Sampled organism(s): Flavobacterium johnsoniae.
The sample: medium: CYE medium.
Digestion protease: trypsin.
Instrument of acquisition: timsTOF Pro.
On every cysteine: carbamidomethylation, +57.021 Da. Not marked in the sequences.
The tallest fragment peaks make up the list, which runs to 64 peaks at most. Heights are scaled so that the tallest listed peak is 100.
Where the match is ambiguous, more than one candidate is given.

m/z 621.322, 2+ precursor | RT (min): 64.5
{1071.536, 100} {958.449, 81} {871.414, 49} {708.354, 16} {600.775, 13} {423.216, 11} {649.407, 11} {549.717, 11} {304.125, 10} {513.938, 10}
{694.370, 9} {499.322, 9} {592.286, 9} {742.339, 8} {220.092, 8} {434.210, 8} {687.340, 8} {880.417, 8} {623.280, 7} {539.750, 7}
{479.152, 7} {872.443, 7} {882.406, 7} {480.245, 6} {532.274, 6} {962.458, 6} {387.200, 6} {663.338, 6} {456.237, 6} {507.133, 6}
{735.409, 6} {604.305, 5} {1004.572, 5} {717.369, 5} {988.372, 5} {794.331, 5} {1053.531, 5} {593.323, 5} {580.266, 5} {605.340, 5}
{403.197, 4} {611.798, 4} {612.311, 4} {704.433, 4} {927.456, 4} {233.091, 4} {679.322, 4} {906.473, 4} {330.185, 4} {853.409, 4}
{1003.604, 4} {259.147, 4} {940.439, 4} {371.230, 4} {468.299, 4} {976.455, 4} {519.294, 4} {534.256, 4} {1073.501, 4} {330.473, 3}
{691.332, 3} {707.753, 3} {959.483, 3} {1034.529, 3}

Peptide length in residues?
Its length is 11 residues.

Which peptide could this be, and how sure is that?
AVLSYDLGFEK
Probability correct: 0.99
Next best: -

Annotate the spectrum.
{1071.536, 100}[y9] {958.449, 81}[y8] {871.414, 49}[y7] {708.354, 16}[y6] {600.775, 13}[n/a] {423.216, 11}[y3] {649.407, 11}[n/a] {549.717, 11}[n/a] {304.125, 10}[n/a] {513.938, 10}[n/a]
{694.370, 9}[n/a] {499.322, 9}[n/a] {592.286, 9}[n/a] {742.339, 8}[n/a] {220.092, 8}[n/a] {434.210, 8}[n/a] {687.340, 8}[n/a] {880.417, 8}[n/a] {623.280, 7}[n/a] {539.750, 7}[n/a]
{479.152, 7}[n/a] {872.443, 7}[n/a] {882.406, 7}[n/a] {480.245, 6}[y4] {532.274, 6}[n/a] {962.458, 6}[n/a] {387.200, 6}[n/a] {663.338, 6}[n/a] {456.237, 6}[n/a] {507.133, 6}[n/a]
{735.409, 6}[n/a] {604.305, 5}[n/a] {1004.572, 5}[n/a] {717.369, 5}[n/a] {988.372, 5}[n/a] {794.331, 5}[n/a] {1053.531, 5}[y9-H2O] {593.323, 5}[y5] {580.266, 5}[n/a] {605.340, 5}[n/a]
{403.197, 4}[n/a] {611.798, 4}[n/a] {612.311, 4}[p-H2O 2+] {704.433, 4}[n/a] {927.456, 4}[n/a] {233.091, 4}[n/a] {679.322, 4}[n/a] {906.473, 4}[n/a] {330.185, 4}[n/a] {853.409, 4}[y7-H2O]
{1003.604, 4}[n/a] {259.147, 4}[n/a] {940.439, 4}[y8-H2O] {371.230, 4}[b4] {468.299, 4}[n/a] {976.455, 4}[n/a] {519.294, 4}[n/a] {534.256, 4}[n/a] {1073.501, 4}[n/a] {330.473, 3}[n/a]
{691.332, 3}[y6-NH3] {707.753, 3}[n/a] {959.483, 3}[n/a] {1034.529, 3}[n/a]

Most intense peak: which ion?
m/z: 1071.536 | Ion: y9 | Description: the last 9 residues (LSYDLGFEK), charge 1+

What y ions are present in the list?
y3, y4, y5, y6, y7, y8 and y9.